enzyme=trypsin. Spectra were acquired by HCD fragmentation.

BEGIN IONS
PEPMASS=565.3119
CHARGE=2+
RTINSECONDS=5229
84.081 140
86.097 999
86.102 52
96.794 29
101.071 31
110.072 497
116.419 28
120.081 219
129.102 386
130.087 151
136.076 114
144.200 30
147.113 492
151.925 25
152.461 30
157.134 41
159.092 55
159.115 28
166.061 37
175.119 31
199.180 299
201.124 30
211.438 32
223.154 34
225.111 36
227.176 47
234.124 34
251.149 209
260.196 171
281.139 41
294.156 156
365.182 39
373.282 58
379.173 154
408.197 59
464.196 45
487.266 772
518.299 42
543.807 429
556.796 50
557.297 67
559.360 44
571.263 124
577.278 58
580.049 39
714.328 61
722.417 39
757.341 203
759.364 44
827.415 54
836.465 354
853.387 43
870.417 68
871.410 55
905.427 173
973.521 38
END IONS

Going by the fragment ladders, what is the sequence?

Precursor neutral mass is 1128.609 Da (m/z 565.3119, charge state 2+).

y fragments, read from the C-terminus, starting with one water and one proton (19.018):
y1 147.113: +128.095 = K
y2 260.196: +113.083 = L/I
y3 373.282: +113.086 = L/I
y4 559.360: +186.078 = W
y5 722.417: +163.057 = Y
y6 836.465: +114.048 = N
y7 973.521: +137.056 = H
Taking the last y ion from MH+ leaves 156.10 = a gap (could be R, or G + V, in either order)

With a proton (1.007) as the starting point, the b ladder from the N-terminus reads:
b2 294.156: +293.149 = a gap (could be H + R, in either order)
b3 408.197: +114.041 = N
b4 571.263: +163.066 = Y
b5 757.341: +186.078 = W
b6 870.417: +113.076 = L/I
From the last b ion up to MH+ less water: 241.19 = a gap (could be K + L/I, in either order)

That gives <156.10>HNYWLLK; these steps do not settle the rest. Read L as L or I.

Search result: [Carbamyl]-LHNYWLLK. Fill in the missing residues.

[Carbamyl]-L accounts for the 156.10 gap (calc. 156.090).
Its calculated mass is 1128.608 Da, and the precursor gives 1128.609.

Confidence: almost certain, 99%
Ion assignments:
84.081 imm K-NH3
86.097 imm L/I
110.072 imm H
129.102 a(1)
130.087 y(1)-NH3
136.076 imm Y
147.113 y(1)
159.092 imm W
199.180 LL-CO internal
227.176 LL internal
260.196 y(2)
294.156 b(2)
373.282 y(3)
379.173 b(5) 2+
408.197 b(3)
487.266 y(7) 2+
556.796 precursor-NH3 2+
557.297 precursor-NH3 2+ 13C
559.360 y(4)
571.263 b(4)
577.278 NYWL internal
722.417 y(5)
757.341 b(5)
836.465 y(6)
853.387 b(6)-NH3
870.417 b(6)
973.521 y(7)